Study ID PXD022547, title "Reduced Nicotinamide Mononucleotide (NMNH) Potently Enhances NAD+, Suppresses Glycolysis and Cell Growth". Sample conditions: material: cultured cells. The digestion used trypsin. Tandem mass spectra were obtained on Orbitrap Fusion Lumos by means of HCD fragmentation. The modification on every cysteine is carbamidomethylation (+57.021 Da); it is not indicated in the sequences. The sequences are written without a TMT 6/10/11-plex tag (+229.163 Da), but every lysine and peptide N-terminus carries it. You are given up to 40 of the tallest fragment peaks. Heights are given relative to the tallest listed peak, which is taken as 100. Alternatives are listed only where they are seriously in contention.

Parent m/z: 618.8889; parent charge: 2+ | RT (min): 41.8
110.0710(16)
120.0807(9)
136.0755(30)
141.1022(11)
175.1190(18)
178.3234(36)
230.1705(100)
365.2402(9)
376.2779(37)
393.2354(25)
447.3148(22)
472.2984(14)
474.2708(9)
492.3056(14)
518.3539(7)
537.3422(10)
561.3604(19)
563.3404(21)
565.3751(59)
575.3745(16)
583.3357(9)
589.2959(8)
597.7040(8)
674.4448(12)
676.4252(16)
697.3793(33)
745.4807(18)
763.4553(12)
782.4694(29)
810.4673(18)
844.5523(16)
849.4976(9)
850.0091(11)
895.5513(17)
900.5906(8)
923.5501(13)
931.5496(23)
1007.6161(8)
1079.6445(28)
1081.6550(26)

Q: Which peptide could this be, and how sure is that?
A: {"YIGQVAK": "85%"}

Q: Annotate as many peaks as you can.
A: imm. Y = 136.0755; cleaved tag = 230.1705; a1 = 365.2402; y1 = 376.2779; b1 = 393.2354; y2 = 447.3148; b3 = 563.3404; y4 = 674.4448; y6 = 844.5523

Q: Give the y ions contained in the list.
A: y1, y2, y4 and y6.

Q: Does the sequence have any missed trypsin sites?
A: It has none.